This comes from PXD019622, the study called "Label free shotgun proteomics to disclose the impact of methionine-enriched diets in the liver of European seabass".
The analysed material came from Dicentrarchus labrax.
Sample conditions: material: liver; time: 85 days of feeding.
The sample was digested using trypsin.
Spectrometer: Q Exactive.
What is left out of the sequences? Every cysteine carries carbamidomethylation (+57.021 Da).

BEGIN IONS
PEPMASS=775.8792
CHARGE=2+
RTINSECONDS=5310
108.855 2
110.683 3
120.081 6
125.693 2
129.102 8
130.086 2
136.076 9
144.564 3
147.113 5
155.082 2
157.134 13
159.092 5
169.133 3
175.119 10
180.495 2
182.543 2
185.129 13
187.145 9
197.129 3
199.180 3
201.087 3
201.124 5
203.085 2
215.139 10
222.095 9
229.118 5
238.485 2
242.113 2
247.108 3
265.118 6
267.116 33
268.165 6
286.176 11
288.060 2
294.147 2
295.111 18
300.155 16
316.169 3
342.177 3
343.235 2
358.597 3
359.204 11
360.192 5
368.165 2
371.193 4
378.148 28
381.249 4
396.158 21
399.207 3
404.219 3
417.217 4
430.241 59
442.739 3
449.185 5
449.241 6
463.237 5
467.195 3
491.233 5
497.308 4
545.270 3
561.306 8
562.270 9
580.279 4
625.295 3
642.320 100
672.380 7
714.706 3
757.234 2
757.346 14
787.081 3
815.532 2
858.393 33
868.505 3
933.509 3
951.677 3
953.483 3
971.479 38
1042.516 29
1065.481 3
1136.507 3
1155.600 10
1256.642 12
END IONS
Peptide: MYTLALTDPDAPSR [secure, 99%]
Monoisotopic mass: 1549.7446 Da
Precursor mass error: -0.5 ppm
Matched intensity: 74%
Cleavages seen: 11 of 13
Species: Dicentrarchus labrax
Ion assignments: 642.320 y6, 430.241 y4, 971.479 y9, 858.393 y8, 267.116 a2, 1042.516 y10, 378.148 b3-H2O, 396.158 b3, 295.111 b2, 757.346 y7, 185.129 internal LA, 157.134 internal LA-CO, 1256.642 y12, 286.176 internal TLA, 359.204 y3, 175.119 y1, 215.139 internal TL, 1155.600 y11, 562.270 b5-H2O, 136.076 Imm-Y, 187.145 internal TL-CO, 265.118 internal YT, 449.241 internal YTLA, 268.165 internal TLA-H2O, 491.233 b4-H2O, 580.279 b5, 342.177 y3-NH3, 247.108 internal YT-H2O, 545.270 y5, 625.295 y6-NH3, 197.129 internal TL-H2O, 368.165 a3